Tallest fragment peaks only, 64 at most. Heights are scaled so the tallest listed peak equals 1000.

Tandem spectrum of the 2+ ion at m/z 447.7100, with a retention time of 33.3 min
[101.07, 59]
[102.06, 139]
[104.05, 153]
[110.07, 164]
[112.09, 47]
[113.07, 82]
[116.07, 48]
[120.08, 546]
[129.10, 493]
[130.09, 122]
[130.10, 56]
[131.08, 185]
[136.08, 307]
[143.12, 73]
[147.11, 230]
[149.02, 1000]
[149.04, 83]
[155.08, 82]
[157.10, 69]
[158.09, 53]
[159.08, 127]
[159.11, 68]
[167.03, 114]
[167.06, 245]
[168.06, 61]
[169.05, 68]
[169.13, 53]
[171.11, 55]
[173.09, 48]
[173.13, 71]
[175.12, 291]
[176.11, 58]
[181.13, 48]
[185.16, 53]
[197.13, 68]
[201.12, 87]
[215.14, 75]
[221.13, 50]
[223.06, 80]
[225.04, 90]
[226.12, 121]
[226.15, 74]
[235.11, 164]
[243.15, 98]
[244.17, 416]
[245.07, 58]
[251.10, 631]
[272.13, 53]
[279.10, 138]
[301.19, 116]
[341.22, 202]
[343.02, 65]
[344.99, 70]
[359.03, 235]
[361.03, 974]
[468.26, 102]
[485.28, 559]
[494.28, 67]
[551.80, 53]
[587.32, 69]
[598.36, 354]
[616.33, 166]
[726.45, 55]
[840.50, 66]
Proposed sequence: DYMPVNR (strong)
Calculated monoisotopic mass: 893.4065 Da
Error: -1.2 ppm
Intensity explained: 24%
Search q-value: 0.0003
Neutral mass: 893.405 Da
Residues the ladder does not order: D1-Y2, P4-N6
Identified fragments:
y1: 175.12
y4: 485.28
y4++: 243.15
y5: 616.33
b2: 279.10
y1-NH3: 158.09
y2-NH3: 272.13
y4-NH3: 468.26
a2: 251.10
immonium M: 104.05
immonium R-NH3: 112.09
immonium Y: 136.08

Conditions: Material from Drosophila melanogaster was analysed. Cleavage enzyme: trypsin. Acquisition details: instrument Q Exactive, fragmentation HCD.